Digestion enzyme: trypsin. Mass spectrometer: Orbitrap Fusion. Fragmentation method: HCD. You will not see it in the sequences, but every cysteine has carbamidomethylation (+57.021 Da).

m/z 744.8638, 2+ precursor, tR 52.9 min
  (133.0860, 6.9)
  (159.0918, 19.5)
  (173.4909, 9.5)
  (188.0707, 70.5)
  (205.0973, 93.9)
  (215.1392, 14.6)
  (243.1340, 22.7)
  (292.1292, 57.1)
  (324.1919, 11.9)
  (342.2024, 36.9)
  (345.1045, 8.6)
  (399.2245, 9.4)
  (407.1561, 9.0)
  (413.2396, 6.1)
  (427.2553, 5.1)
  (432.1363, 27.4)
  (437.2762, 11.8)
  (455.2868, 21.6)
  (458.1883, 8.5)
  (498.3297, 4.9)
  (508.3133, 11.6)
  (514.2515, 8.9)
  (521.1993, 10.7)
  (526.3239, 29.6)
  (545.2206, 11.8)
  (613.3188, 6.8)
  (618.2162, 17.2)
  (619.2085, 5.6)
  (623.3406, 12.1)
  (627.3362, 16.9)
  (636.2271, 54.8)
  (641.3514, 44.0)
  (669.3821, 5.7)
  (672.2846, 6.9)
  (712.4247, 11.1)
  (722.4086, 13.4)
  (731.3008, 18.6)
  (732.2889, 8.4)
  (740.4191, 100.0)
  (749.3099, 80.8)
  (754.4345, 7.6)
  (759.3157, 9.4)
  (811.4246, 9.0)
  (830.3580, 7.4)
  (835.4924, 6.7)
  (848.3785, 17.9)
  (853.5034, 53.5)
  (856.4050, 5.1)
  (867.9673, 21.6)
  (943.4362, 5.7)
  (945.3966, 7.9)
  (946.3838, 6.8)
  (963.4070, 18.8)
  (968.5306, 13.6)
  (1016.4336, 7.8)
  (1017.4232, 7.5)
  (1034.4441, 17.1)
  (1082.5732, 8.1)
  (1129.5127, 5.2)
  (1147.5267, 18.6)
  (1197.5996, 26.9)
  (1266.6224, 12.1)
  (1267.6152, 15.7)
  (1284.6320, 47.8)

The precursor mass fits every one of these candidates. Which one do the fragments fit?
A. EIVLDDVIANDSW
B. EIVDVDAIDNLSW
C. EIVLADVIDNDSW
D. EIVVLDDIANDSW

EIVLADVIDNDSW (C).

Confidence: 99%
Marked peaks:
* 159.0918 = Imm-W
* 205.0973 = y1
* 215.1392 = a2
* 243.1340 = b2
* 292.1292 = y2
* 324.1919 = b3-18
* 342.2024 = b3
* 345.1045 = internal DND
* 399.2245 = internal VLAD
* 407.1561 = y3
* 432.1363 = internal DNDS
* 437.2762 = b4-18
* 455.2868 = b4
* 458.1883 = internal IDND
* 498.3297 = a5
* 508.3133 = b5-18
* 521.1993 = y4
* 526.3239 = b5
* 618.2162 = y5-18
* 623.3406 = b6-18
* 636.2271 = y5
* 641.3514 = b6
* 712.4247 = a7
* 722.4086 = b7-18
* 731.3008 = y6-18
* 732.2889 = y6-17
* 740.4191 = b7
* 749.3099 = y6
* 835.4924 = b8-18
* 848.3785 = y7
* 853.5034 = b8
* 945.3966 = y8-18
* 946.3838 = y8-17
* 963.4070 = y8
* 968.5306 = b9
* 1016.4336 = y9-18
* 1017.4232 = y9-17
* 1034.4441 = y9
* 1082.5732 = b10
* 1129.5127 = y10-18
* 1147.5267 = y10
* 1197.5996 = b11
* 1266.6224 = b12-18
* 1267.6152 = b12-17
* 1284.6320 = b12